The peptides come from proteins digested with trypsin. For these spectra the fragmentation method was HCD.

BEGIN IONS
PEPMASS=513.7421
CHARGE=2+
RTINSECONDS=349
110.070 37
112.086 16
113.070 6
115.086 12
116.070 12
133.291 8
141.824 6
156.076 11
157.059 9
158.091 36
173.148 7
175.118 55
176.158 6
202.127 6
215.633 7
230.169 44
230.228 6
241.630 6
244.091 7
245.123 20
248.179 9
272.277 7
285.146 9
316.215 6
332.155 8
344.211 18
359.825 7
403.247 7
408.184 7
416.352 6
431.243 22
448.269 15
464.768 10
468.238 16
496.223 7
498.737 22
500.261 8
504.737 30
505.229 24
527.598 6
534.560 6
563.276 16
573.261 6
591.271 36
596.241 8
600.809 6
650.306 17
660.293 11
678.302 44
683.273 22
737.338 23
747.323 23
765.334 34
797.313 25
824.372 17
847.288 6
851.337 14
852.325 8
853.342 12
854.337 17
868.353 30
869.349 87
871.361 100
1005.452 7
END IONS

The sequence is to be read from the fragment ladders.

Converting the precursor at m/z 513.7421 (2+) to neutral mass gives 1025.470 Da.

y ladder, starting at 19.018 for water plus a proton, read from the C-terminus:
y1 175.118: +156.100 = R
y? 596.241: +421.123 = an open gap
y? 683.273: +87.032 = S
Mass difference, last y ion to MH+: 343.20 = N with the terminal +229.16

b series, reading in from the N-terminus, initial value a proton (1.007):
b1 344.211: +343.204 = N with the terminal +229.16
b2 431.243: +87.032 = S
b3 591.271: +160.028 = C(+57.02)
b4 678.302: +87.031 = S
b5 765.334: +87.032 = S
MH+ minus water minus the last b ion: 243.13 = a gap that may be R + S (this step gives no order)

Between the cleavages of b 765.334 and y 175.118, by the precursor mass: 87.03 = S

Peptide matched to the spectrum: [TMT6plex]-NSC[Carbamidomethyl]SSSR, computed mass 1025.476 Da.

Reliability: 0.99
Identified fragments:
| m/z | ion |
|---|---|
| 175.118 | y1+ |
| 596.241 | y5+ |
| 683.273 | y6+ |
| 344.211 | b1+ |
| 431.243 | b2+ |
| 591.271 | b3+ |
| 678.302 | b4+ |
| 765.334 | b5+ |
| 158.091 | y1-NH3+ |
| 245.123 | y2-NH3+ |
| 332.155 | y3-NH3+ |
| 573.261 | b3-H2O+ |
| 660.293 | b4-H2O+ |
| 747.323 | b5-H2O+ |
| 316.215 | a1+ |
| 403.247 | a2+ |
| 563.276 | a3+ |
| 650.306 | a4+ |
| 737.338 | a5+ |
| 504.737 | precursor-H2O++ |
| 505.229 | precursor-NH3++ |
| 112.086 | imm. R-NH3 |
| 230.169 | whole tag |